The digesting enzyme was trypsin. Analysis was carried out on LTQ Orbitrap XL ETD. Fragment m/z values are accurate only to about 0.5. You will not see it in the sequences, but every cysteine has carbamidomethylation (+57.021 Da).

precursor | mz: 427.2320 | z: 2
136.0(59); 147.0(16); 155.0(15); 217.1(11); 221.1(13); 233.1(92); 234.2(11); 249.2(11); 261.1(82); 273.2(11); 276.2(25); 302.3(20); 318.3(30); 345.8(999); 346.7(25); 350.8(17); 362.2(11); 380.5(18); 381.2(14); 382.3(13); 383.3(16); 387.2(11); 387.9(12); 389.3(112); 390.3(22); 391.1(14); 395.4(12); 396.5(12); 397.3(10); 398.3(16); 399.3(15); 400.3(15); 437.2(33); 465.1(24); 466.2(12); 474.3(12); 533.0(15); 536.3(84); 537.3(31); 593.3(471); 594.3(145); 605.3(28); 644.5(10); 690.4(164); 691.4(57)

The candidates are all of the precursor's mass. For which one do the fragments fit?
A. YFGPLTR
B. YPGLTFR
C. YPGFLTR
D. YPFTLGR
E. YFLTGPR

C
Series b and y, matched ions: 5 for A, 6 for B, 9 for C, 4 for D and 2 for E.

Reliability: confident
Marked peaks:
y2: 276.2
y3: 389.3
y4: 536.3
y5: 593.3
y6: 690.4
y6^2: 345.8
b2: 261.1
b3: 318.3
b4: 465.1
a2: 233.1
a4: 437.2
y3 13C: 390.3
y4 13C: 537.3
y5 13C: 594.3
y6 13C: 691.4